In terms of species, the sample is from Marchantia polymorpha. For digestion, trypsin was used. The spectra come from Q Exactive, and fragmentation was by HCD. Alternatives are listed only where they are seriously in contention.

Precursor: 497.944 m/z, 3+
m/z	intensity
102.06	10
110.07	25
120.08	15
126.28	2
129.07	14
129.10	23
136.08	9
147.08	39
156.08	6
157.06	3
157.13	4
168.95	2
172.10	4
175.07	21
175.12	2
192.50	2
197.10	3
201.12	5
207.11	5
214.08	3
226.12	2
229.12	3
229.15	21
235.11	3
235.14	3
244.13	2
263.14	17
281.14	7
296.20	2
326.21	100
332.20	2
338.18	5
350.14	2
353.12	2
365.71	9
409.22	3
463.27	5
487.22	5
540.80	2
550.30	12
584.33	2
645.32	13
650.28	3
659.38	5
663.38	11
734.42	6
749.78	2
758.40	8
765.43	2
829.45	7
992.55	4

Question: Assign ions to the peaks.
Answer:
Imm-H 110.07
a2 147.08
b2-H2O 157.06
b2 175.07
internal IS 201.12
b3-H2O 214.08
internal DL 229.12
y2 229.15
y3 326.21
y6++ 332.20
internal ISH 338.18
internal AISH 409.22
y4 463.27
y5 550.30
b7 645.32
y13++ 659.38
y6 663.38
y7 734.42
b8 758.40
b9 829.45

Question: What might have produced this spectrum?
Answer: SSGGLKDLAISHPPL - near certain

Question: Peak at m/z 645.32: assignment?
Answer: The signal at m/z 645.32 corresponds to b7, namely the first 7 residues (SSGGLKD), charge 1+.